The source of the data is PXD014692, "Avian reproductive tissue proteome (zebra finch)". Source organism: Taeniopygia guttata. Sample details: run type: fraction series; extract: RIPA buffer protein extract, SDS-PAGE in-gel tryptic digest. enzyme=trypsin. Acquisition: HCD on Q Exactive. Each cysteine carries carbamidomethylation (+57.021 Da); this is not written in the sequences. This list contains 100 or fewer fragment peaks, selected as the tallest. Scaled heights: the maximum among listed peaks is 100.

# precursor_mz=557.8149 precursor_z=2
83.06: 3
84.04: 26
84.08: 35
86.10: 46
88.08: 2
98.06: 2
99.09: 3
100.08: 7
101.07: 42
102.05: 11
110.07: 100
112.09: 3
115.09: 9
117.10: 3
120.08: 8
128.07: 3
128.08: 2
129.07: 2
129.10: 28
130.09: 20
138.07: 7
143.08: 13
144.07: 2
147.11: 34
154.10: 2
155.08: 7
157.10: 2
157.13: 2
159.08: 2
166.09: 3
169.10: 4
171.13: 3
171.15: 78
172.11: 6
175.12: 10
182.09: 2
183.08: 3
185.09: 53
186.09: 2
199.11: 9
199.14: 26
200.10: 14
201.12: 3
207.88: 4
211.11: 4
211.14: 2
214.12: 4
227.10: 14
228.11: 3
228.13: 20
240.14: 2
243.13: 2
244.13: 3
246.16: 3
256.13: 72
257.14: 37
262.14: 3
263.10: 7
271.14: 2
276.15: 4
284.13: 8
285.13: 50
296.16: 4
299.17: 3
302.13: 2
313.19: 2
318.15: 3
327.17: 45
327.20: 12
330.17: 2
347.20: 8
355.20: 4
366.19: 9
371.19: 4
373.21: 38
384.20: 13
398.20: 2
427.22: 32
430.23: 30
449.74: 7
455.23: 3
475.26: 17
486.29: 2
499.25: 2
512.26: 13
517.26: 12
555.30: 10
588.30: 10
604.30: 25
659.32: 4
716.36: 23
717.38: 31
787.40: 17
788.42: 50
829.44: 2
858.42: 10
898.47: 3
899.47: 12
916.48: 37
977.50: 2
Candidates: {"VVQALEQTAR": "confident, 99%"}
Mods: none
Elemental formula: C47H83N15O16
Theoretical neutral mass: 1113.6142 Da
Error: +0.9 ppm
Share of listed intensity explained: 33%
Taxon: Taeniopygia guttata
Order taken from the database: none
Peak assignments:
* 175.12 = y1+
* 246.16 = y2+
* 347.20 = y3+
* 475.26 = y4+
* 604.30 = y5+
* 717.38 = y6+
* 788.42 = y7+
* 916.48 = y8+
* 199.14 = b2+
* 327.20 = b3+
* 898.47 = y8-H2O+
* 899.47 = y8-NH3+
* 449.74 = y8-H2O++
* 171.15 = a2+
* 299.17 = VQA internal
* 313.19 = QAL internal
* 371.19 = LEQ internal
* 84.04 = imm. E-H2O
* 86.10 = imm. L/I
* 101.07 = imm. Q
* 102.05 = imm. E
* 112.09 = imm. R-NH3